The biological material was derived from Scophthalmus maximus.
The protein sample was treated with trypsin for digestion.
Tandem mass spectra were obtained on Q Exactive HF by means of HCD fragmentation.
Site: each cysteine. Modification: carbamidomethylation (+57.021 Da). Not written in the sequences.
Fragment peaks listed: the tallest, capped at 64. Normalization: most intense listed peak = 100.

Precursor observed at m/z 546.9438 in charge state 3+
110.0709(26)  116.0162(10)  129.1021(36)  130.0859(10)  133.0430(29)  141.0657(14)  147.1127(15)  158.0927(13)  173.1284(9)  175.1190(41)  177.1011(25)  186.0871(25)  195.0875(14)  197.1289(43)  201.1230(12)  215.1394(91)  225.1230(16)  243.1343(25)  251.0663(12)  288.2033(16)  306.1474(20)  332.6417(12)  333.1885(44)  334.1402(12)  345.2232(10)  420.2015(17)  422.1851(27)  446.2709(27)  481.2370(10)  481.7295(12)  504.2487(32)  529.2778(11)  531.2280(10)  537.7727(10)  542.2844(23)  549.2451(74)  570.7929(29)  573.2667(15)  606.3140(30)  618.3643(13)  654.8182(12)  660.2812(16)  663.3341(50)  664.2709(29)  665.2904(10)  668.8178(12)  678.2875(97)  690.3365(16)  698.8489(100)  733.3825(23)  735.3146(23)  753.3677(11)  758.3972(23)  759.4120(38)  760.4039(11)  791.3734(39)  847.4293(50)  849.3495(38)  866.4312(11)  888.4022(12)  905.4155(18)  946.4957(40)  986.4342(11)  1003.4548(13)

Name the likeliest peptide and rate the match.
{"ELANAGHVNDATLSAR": "99%"}

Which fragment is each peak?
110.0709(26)[imm. H]  116.0162(10)[?]  129.1021(36)[?]  130.0859(10)[?]  133.0430(29)[?]  141.0657(14)[?]  147.1127(15)[?]  158.0927(13)[y1-NH3]  173.1284(9)[internal-LS-CO]  175.1190(41)[y1]  177.1011(25)[?]  186.0871(25)[internal-AN]  195.0875(14)[internal-GH]  197.1289(43)[?]  201.1230(12)[internal-LS]  215.1394(91)[a2]  225.1230(16)[b2-H2O]  243.1343(25)[b2]  251.0663(12)[?]  288.2033(16)[?]  306.1474(20)[?]  332.6417(12)[?]  333.1885(44)[y3]  334.1402(12)[?]  345.2232(10)[?]  420.2015(17)[?]  422.1851(27)[?]  446.2709(27)[y4]  481.2370(10)[b5-H2O]  481.7295(12)[?]  504.2487(32)[?]  529.2778(11)[?]  531.2280(10)[?]  537.7727(10)[?]  542.2844(23)[y10(2+)]  549.2451(74)[?]  570.7929(29)[y11(2+)]  573.2667(15)[?]  606.3140(30)[y12(2+)]  618.3643(13)[y6]  654.8182(12)[y13-NH3(2+)]  660.2812(16)[?]  663.3341(50)[y13(2+)]  664.2709(29)[?]  665.2904(10)[?]  668.8178(12)[?]  678.2875(97)[?]  690.3365(16)[y14-NH3(2+)]  698.8489(100)[y14(2+)]  733.3825(23)[y7]  735.3146(23)[?]  753.3677(11)[?]  758.3972(23)[?]  759.4120(38)[?]  760.4039(11)[?]  791.3734(39)[?]  847.4293(50)[y8]  849.3495(38)[?]  866.4312(11)[?]  888.4022(12)[?]  905.4155(18)[?]  946.4957(40)[y9]  986.4342(11)[?]  1003.4548(13)[b10-H2O]
Probable second peptide in the scan: KM[Oxidation]EVCANLEENMR (3+), giving y3 420.20, b4 504.25, y4 549.25, y5 678.29, b6 735.31, y6 791.37, y7 905.42